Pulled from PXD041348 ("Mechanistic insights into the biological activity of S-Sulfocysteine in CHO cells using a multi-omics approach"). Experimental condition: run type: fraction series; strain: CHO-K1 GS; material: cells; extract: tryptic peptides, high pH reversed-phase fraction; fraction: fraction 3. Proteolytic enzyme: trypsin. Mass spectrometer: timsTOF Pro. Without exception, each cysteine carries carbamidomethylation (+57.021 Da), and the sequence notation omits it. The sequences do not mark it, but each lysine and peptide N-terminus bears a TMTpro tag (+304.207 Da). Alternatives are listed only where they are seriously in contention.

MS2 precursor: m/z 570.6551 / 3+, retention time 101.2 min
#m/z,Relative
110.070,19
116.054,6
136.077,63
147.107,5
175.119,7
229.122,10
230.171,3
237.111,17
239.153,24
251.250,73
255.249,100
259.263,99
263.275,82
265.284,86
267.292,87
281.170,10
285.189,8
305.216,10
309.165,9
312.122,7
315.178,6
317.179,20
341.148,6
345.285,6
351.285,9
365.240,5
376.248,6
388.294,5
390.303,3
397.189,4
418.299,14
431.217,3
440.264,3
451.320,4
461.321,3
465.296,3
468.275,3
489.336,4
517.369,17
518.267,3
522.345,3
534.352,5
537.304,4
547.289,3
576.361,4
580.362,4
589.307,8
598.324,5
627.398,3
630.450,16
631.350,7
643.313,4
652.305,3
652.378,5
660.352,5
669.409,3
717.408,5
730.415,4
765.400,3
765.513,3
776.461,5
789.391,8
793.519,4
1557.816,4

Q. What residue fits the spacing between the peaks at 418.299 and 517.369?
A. The interval measures 99.070 and matches valine (V), residue mass 99.068.

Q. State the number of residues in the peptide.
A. 13 residues.

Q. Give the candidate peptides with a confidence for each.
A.
- LVLYQEAAATNGR (very high, 99%)

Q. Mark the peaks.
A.
136.077,Y immonium
175.119,y1+
305.216,cleaved tag
390.303,a1+
418.299,b1+
517.369,b2+
518.267,y5+
589.307,y6+
630.450,b3+
643.313,y7-NH3+
660.352,y7+
789.391,y8+
793.519,b4+